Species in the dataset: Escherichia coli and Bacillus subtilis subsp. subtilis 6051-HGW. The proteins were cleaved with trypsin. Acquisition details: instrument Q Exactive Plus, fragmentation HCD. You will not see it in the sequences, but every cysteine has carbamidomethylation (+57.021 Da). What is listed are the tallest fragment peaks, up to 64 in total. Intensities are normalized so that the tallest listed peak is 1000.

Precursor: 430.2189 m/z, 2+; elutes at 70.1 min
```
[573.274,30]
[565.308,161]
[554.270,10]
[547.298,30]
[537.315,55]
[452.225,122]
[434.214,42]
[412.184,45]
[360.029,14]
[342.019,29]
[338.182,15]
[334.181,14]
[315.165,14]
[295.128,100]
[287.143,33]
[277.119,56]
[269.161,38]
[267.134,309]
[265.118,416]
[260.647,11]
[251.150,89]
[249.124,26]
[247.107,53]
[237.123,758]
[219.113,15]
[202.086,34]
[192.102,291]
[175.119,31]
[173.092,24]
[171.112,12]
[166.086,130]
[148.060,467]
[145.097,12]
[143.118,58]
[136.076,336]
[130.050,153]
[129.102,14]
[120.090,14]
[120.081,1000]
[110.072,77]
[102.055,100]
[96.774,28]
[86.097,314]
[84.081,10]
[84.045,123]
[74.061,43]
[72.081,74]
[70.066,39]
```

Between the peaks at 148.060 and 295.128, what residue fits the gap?
The residue mass of phenylalanine (F) is 147.068, which matches the gap of 147.068.

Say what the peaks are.
84.045 imm. E-H2O, 86.097 imm. L/I, 102.055 imm. E, 110.072 imm. H, 120.081 imm. F, 130.050 y1-H2O, 148.060 y1, 251.150 b2, 277.119 y2-H2O, 295.128 y2, 315.165 int SNL, 338.182 b3, 434.214 b4-H2O, 452.225 b4, 537.315 a5, 547.298 b5-H2O, 565.308 b5

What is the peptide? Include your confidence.
#1 LHSNLFE	99%

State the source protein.
Lysine-sensitive aspartokinase 3 (lysC, P08660, Escherichia coli), residues 443 to 449.